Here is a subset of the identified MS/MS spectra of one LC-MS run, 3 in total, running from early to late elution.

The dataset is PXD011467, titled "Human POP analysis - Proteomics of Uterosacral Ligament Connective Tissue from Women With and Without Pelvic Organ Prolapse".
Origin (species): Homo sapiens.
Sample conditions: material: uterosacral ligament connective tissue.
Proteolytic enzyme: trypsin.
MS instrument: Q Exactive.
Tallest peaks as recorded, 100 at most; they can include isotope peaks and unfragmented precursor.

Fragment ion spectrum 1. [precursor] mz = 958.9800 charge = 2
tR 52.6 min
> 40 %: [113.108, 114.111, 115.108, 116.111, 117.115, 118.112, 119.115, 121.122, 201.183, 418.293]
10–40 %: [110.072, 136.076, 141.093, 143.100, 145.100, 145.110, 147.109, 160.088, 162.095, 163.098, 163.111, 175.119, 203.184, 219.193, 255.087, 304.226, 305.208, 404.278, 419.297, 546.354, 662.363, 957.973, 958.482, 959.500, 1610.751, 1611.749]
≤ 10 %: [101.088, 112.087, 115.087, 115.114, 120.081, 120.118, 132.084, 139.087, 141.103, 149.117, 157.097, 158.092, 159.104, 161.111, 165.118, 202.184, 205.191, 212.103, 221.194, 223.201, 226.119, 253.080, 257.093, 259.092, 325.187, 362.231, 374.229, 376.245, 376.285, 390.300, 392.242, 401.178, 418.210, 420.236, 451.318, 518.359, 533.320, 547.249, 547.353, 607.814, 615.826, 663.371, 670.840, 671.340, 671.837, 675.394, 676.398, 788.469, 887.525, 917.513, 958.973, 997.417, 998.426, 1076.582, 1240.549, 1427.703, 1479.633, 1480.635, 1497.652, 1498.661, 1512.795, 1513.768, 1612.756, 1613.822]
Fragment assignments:
reporter ion	115.108
reporter ion	119.115
reporter ion	114.111
reporter ion	113.108
reporter ion	116.111
reporter ion	117.115
reporter ion	121.122
reporter ion	118.112
b1+	418.293
y1+	175.119
Imm-Y	136.076
b11+ isotope	1611.749
b11+	1610.751
b2+	546.354
b1+ isotope	419.297
a1+	390.300
b3+	675.394
y8+ isotope	998.426
y4+	547.249
y3+	418.210
b3+ isotope	676.398
y1-NH3+	158.092
y8+	997.417
b11+ 2nd isotope	1612.756
y3-NH3+	401.178
b2+ isotope	547.353
y12-NH3+ isotope	1480.635
y12-NH3+	1479.633
reporter ion	115.114
a2+	518.359
b5+	917.513
Imm-R-NH3	112.087
b4+	788.469
reporter ion	120.118
Leading candidate: [iTRAQ8plex]-LQELEGTYEENER selected as M+3, 0.99

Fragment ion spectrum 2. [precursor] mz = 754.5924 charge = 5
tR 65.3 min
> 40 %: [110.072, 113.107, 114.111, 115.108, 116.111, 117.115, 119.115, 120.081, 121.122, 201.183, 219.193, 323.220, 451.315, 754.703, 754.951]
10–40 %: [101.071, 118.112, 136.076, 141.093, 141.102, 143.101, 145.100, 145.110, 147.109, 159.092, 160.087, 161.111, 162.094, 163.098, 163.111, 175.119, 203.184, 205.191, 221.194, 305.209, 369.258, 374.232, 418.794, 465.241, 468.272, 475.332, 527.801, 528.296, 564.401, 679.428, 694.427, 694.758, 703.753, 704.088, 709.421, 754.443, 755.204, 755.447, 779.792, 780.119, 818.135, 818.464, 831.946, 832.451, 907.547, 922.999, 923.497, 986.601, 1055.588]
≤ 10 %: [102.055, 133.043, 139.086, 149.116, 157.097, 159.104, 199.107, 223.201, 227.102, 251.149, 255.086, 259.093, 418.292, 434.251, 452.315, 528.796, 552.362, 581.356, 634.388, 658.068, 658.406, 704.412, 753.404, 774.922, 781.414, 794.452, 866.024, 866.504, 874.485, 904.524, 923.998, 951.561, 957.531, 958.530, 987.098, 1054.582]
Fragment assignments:
reporter ion	113.107
reporter ion	119.115
reporter ion	117.115
reporter ion	115.108
Imm-H	110.072
reporter ion	121.122
y1+	451.315
reporter ion	116.111
reporter ion	114.111
Imm-Y	136.076
y7++	527.801
intact tag	305.209
reporter ion	118.112
b13-H2O++	922.999
b13-H2O++ isotope	923.497
b1+	468.272
b11++	831.946
b11++ isotope	832.451
Imm-Q	101.071
y7+ isotope	1055.588
b5+	907.547
b3+	709.421
b13-H2O++ 2nd isotope	923.998
y6+ isotope	958.530
y6+	957.531
y7+	1054.582
b10++	774.922
b2+	581.356
Imm-C(cam)	133.043
y2+	552.362
y1+ isotope	452.315
Leading candidate: [iTRAQ8plex]-YIQVVYLHNNNISVVGSSDFC[Carbamidomethyl]PPGHNTK[iTRAQ8plex] selected as M+1, 0.90

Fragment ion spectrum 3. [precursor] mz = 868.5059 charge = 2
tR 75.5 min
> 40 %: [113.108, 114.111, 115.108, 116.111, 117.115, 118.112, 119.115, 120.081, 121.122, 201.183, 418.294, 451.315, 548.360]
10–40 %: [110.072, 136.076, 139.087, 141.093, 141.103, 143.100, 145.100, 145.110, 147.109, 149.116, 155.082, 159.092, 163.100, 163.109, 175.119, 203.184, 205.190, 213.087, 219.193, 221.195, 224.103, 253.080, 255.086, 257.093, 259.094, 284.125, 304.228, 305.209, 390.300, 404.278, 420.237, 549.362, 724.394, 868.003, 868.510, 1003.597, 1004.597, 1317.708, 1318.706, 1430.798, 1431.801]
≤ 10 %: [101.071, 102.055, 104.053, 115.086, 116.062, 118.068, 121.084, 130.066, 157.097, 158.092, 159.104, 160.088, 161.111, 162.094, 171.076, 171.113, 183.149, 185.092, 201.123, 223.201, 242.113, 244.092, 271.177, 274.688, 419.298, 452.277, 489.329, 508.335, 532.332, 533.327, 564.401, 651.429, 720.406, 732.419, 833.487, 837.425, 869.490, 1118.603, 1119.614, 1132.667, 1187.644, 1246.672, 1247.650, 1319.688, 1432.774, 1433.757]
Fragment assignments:
reporter ion	119.115
reporter ion	115.108
reporter ion	121.122
reporter ion	113.108
reporter ion	117.115
reporter ion	116.111
reporter ion	118.112
reporter ion	114.111
b1+	418.294
y4+	548.360
y1+	175.119
intact tag	305.209
y9+	1003.597
y9+ isotope	1004.597
y4+ isotope	549.362
y12+ isotope	1318.706
y12+	1317.708
b11-NH3+ isotope	1431.801
a1+	390.300
parent++ isotope	868.510
b11-NH3+	1430.798
parent++	868.003
b2+	489.329
y2-NH3+	271.177
Imm-Q	101.071
y10+ isotope	1119.614
y1-NH3+	158.092
y6+	720.406
b4+	732.419
b9+	1187.644
y7+	833.487
b1+ isotope	419.298
y10+	1118.603
y11+	1246.672
Leading candidate: [iTRAQ8plex]-IAQN[Deamidated]GILGDFIIR selected as M+1, 0.90